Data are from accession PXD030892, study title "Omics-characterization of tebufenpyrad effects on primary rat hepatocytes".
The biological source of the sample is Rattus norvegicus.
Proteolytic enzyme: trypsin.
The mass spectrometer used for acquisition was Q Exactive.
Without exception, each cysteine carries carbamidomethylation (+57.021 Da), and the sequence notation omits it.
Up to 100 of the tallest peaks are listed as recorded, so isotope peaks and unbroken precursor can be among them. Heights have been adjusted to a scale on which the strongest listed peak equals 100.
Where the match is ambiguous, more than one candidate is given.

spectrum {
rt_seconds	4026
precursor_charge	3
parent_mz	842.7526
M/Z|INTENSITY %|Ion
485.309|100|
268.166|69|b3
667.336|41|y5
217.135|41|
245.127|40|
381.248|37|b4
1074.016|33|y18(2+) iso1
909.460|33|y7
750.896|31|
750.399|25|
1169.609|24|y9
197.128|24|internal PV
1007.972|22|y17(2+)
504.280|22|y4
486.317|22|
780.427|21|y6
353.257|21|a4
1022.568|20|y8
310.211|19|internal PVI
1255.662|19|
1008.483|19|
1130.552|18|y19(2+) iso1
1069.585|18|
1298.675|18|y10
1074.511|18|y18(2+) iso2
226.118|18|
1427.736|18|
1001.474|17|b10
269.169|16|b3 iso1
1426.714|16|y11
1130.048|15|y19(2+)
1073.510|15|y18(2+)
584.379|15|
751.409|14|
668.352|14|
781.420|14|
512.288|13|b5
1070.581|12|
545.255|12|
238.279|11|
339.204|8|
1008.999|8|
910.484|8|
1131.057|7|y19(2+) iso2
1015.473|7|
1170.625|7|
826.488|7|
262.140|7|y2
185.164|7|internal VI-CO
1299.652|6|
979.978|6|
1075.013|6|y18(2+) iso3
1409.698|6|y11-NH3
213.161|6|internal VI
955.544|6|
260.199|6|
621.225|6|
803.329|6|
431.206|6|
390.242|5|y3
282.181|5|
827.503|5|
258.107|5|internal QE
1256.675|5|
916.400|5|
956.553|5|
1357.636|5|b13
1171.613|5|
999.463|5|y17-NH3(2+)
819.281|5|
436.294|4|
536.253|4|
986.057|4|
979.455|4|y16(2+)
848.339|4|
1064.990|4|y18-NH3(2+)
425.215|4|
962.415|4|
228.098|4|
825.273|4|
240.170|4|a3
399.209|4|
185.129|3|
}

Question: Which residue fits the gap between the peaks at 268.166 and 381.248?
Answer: A difference of 113.082 is observed; it matches leucine or isoleucine (L/I), residue mass 113.084.

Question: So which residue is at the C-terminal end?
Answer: Lysine [K].

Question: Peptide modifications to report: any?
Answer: None.

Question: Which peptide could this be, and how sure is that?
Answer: APVIMGSTEDVQEFLEIYNKDK
Confidence: 99%

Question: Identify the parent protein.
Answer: Fructose-1,6-bisphosphatase 1 (Fbp1, P19112), residues 315 to 336.

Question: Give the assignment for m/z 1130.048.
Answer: The peak at m/z 1130.048 is assigned to y19(2+), which represents the last 19 residues (IMGSTEDVQEFLEIYNKDK), charge 2+.

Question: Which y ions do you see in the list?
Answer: y2, y3, y4, y5, y6, y7, y8, y9, y10, y11, y16, y17, y18 and y19.